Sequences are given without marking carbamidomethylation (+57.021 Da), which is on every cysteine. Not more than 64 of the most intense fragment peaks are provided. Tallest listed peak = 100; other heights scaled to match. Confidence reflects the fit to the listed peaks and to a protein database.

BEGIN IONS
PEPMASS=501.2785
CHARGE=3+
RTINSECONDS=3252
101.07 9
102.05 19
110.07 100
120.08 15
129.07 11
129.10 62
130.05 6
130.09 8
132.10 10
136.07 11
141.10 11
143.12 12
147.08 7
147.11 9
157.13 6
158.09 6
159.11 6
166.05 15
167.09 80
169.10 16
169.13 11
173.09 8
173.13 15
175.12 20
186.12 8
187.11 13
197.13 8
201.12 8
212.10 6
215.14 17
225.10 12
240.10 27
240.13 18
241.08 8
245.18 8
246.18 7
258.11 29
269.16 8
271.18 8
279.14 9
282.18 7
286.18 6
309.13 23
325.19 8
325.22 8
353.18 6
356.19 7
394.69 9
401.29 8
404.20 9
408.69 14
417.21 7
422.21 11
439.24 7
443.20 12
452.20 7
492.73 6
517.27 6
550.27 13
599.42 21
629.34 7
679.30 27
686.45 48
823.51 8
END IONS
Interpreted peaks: 175.12 = y1, 401.29 = y3, 599.42 = y5, 686.45 = y6, 823.51 = y7, 309.13 = b3, 422.21 = b4, 550.27 = b5, 408.69 = b7^2+, 452.20 = b8^2+, 158.09 = y1-NH3, 271.18 = y2-NH3, 404.20 = b4-H2O, 443.20 = b8-H2O^2+, 492.73 = b9-H2O^2+, 167.09 = a2, 159.11 = internal SV-CO, 169.10 = internal SV-H2O, 187.11 = internal SV, 225.10 = internal HS, 240.10 = internal QE-H2O, 258.11 = internal QE, 286.18 = internal SVV, 356.19 = internal NLQ, 101.07 = immonium Q, 102.05 = immonium E, 110.07 = immonium H
Plausible peptides:
#1 GHNLQEHSVVLIR: confident, 99%
Molecular formula: C65H108N22O19; Calculated monoisotopic mass: 1500.8161 Da; Mass error: -1.6 ppm; Intensity explained: 57%; Bonds covered: 8 of 12; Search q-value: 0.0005; Protein's organism: Bacillus subtilis; Measured neutral mass: 1500.814 Da; Stretches of unproven order: G1-N3

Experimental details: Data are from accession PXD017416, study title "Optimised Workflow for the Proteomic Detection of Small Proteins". The sample is from Bacillus subtilis subsp. subtilis str. 168. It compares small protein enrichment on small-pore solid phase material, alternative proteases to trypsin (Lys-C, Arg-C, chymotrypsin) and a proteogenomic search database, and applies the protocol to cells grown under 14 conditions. Enzyme used for proteolysis: trypsin. Ions fragmented via HCD.